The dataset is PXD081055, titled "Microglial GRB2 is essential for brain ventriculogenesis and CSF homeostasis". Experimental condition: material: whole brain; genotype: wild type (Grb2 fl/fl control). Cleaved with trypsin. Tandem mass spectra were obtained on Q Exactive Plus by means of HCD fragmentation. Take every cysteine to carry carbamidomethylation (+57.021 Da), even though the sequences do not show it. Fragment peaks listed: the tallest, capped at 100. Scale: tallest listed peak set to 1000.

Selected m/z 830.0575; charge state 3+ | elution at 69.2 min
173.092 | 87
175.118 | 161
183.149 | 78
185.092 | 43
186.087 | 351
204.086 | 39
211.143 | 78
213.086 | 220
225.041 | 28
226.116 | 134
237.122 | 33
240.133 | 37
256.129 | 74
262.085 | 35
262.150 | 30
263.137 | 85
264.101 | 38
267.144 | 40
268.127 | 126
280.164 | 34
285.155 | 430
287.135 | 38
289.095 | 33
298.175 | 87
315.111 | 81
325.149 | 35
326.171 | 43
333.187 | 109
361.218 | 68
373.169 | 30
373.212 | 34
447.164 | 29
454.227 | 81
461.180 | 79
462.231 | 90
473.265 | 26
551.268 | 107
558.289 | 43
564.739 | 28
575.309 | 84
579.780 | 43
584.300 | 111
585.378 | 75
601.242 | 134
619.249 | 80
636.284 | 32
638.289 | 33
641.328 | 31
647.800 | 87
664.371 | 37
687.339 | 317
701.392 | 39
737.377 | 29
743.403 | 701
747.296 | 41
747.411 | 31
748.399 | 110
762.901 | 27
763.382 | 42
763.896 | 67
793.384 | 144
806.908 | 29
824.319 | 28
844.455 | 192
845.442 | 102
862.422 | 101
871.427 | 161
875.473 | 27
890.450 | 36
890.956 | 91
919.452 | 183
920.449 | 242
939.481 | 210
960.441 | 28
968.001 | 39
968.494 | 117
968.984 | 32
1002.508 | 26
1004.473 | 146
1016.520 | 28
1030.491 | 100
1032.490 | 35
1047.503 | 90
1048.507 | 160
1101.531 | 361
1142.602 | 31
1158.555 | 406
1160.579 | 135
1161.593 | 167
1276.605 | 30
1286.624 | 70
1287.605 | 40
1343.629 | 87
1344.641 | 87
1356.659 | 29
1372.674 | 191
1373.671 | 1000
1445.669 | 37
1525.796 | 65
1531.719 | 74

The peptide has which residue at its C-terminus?
Residue: arginine (R).

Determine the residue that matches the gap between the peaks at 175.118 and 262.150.
Subtraction gives 87.032, which matches the residue mass of serine (S) (87.032).

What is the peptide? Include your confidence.
SAQCTAQPLSTGQGPCTPALEASR
P(correct): 0.99

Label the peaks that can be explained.
| m/z | ion |
|---|---|
| 175.118 | y1 |
| 262.150 | y2 |
| 280.164 | int. PLS-18 |
| 287.135 | b3 |
| 298.175 | int. PLS |
| 315.111 | int. GPC |
| 333.187 | y3 |
| 447.164 | b4 |
| 461.180 | int. AQCT |
| 462.231 | y4 |
| 551.268 | y10^2 |
| 558.289 | y5-17 |
| 575.309 | y5 |
| 579.780 | y11^2 |
| 584.300 | int. PLSTGQ |
| 601.242 | b6-18 |
| 619.249 | b6 |
| 743.403 | y7 |
| 747.296 | b7 |
| 844.455 | y8 |
| 862.422 | y17-18^2 |
| 871.427 | y17^2 |
| 1004.473 | y9 |
| 1101.531 | y10 |
| 1158.555 | y11 |
| 1286.624 | y12 |
| 1343.629 | y13 |
| 1344.641 | y13+i |
| 1531.719 | y15 |
Apparently also in the isolation window: NAVPDIQGDSEAVSVR/2 at m/z 828.91, with b2 186.087, b3 285.155, y3 361.218, y10 1047.503, y11 1160.579, y13 1372.674